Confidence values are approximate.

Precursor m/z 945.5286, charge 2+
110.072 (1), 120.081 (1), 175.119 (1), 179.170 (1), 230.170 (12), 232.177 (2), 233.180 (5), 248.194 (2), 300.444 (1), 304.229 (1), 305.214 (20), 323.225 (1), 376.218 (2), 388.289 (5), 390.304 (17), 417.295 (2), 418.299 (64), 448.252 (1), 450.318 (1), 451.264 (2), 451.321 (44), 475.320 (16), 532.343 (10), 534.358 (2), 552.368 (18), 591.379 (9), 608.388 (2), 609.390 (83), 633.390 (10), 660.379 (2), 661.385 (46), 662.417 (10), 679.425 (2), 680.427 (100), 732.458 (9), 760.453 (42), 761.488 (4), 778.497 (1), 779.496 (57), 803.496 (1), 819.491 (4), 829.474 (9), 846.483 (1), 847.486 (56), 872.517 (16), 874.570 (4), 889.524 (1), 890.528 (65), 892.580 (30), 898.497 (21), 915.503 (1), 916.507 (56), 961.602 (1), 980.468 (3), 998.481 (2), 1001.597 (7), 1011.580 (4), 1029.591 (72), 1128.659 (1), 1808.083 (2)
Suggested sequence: (tmtpro)-LGGEVSC(triox)LVAGTK(tmtpro) [0.90]
Mods: a TMTpro tag on the N-terminus, trioxidation on C7 and a TMTpro tag on K13; Molecular formula: C68[13C]14H142N16[15N]4O27S; Calculated monoisotopic mass: 1889.0425 Da; Share of listed intensity explained: 69%; Source protein: Electron transfer flavoprotein subunit alpha, mitochondrial (ETFA, P13804); Neutral mass: 1889.043 Da
Peak identities:
  680.427 y4
  609.390 y3
  418.299 b1
  779.496 y5
  847.486 b6
  661.385 b4
  451.321 y1
  760.453 b5
  892.580 y6
  305.214 intact tag
  552.368 y2
  390.304 a1
  475.320 b2
  633.390 a4
  662.417 y4-H2O
  532.343 b3
  732.458 a5
  591.379 y3-H2O
  829.474 b6-H2O
  819.491 a6
  874.570 y6-H2O
  761.488 y5-H2O
  980.468 b7-H2O
  534.358 y2-H2O
  998.481 b7

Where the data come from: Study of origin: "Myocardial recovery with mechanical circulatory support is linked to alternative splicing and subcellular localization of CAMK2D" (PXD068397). Sample: Homo sapiens. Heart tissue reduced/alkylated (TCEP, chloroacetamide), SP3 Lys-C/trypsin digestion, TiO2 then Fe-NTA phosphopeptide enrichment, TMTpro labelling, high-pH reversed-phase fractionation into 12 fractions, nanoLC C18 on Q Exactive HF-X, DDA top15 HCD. Proteins were digested with trypsin. Recorded on Q Exactive HF-X. Note that fragments of known charge are reported as if singly charged.